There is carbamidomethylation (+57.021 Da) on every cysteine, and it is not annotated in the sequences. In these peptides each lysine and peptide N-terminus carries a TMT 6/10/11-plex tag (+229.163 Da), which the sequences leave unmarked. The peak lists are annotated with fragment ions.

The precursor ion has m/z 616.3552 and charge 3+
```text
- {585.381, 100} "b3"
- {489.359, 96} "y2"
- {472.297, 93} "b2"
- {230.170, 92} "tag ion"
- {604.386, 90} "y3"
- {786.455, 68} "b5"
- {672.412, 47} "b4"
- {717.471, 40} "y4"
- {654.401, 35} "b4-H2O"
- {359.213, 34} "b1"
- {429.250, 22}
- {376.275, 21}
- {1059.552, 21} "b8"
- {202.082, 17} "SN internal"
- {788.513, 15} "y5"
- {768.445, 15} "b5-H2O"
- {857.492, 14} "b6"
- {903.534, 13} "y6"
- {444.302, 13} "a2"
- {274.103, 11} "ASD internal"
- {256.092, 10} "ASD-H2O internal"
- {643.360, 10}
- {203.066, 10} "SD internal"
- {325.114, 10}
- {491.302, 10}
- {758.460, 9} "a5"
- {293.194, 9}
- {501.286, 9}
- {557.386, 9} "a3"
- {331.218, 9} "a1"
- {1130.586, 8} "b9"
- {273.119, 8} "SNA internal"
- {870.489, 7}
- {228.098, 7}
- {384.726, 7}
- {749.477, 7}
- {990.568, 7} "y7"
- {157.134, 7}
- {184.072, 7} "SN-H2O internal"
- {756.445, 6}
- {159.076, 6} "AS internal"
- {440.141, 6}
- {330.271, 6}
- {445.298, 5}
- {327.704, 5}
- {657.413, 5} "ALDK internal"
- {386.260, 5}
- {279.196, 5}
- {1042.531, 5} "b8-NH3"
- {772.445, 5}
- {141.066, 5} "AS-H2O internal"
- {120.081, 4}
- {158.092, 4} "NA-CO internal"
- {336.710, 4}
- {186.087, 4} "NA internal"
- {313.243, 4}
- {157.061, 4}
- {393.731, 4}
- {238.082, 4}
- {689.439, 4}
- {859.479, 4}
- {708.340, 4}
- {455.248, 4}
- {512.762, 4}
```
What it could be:
1) ELISNASDALDKI 0.99
PTMs: only the fixed ones | Molecular formula: C75[13C]8H141N17[15N]2O27 | Theoretical neutral mass: 1846.0453 Da | Precursor mass error: -0.8 ppm | Matched intensity: 81% | Cleavages seen: 11 of 12 | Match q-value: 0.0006 | Neutral mass: 1846.044 Da

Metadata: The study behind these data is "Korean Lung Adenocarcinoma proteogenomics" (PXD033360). Source organism: Homo sapiens. Sample details: material: lung tissue; clinical group: never-smoker lung adenocarcinoma without EGFR or ALK alteration; extract: tryptic peptides, high-pH reversed-phase fraction, global proteome; fraction: 10. Digestion of the proteins employed trypsin. Instrument = Q Exactive; fragmentation = HCD.